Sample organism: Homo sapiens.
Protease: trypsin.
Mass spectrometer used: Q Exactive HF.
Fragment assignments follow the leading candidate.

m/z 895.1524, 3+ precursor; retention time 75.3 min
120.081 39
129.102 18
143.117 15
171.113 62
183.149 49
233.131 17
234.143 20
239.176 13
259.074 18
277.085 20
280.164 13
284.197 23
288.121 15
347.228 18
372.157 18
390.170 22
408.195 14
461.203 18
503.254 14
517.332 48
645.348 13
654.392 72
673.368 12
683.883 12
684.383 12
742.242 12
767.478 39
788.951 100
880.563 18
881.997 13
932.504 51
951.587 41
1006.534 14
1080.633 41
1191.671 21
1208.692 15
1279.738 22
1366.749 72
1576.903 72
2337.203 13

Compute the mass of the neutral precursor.
Mass (neutral) 2682.435 Da, computed as (m/z − 1.00728) × 3.

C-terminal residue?
The residue is lysine (K).

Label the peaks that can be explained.
| m/z | ion |
|---|---|
| 234.143 | y2+ |
| 347.228 | y3+ |
| 517.332 | y5+ |
| 654.392 | y6+ |
| 767.478 | y7+ |
| 880.563 | y8+ |
| 951.587 | y9+ |
| 1080.633 | y10+ |
| 1208.692 | y11+ |
| 1279.738 | y12+ |
| 1366.749 | y13+ |
| 683.883 | y13++ |
| 1576.903 | y15+ |
| 788.951 | y15++ |
| 881.997 | y17++ |
| 932.504 | y18++ |
| 171.113 | b2+ |
| 284.197 | b3+ |
| 673.368 | b6+ |
| 2337.203 | b22+ |
| 129.102 | y1-H2O+ |
| 1191.671 | y11-NH3+ |
| 143.117 | a2+ |
| 259.074 | internal-EM(ox)-H2O |
| 277.085 | internal-EM(ox) |
| 288.121 | internal-TGE |
| 372.157 | internal-LEM(ox)-H2O |
| 390.170 | internal-LEM(ox) |
| 408.195 | internal-M(ox)LF |
| 461.203 | internal-ALEM(ox) |
| 503.254 | internal-LEM(ox)L |
| 120.081 | imm(F) |
| 684.383 | y13++ isotope |

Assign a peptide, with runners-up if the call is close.
VALEM(ox)LFTGEPISAQEALLHGLLSK
Posterior probability: 99%

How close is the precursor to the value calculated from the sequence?
Error +1.9 ppm vs. calculated m/z 895.1507.

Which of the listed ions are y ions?
y2, y3, y5, y6, y7, y8, y9, y10, y11, y12, y13, y15, y17 and y18.

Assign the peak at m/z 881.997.
The ion at m/z 881.997 is y17++, corresponding to the last 17 residues (GEPISAQEALLHGLLSK), charge 2+.

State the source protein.
Enoyl-CoA hydratase domain-containing protein 3, mitochondrial (ECHDC3, Q96DC8), residues 198 to 222.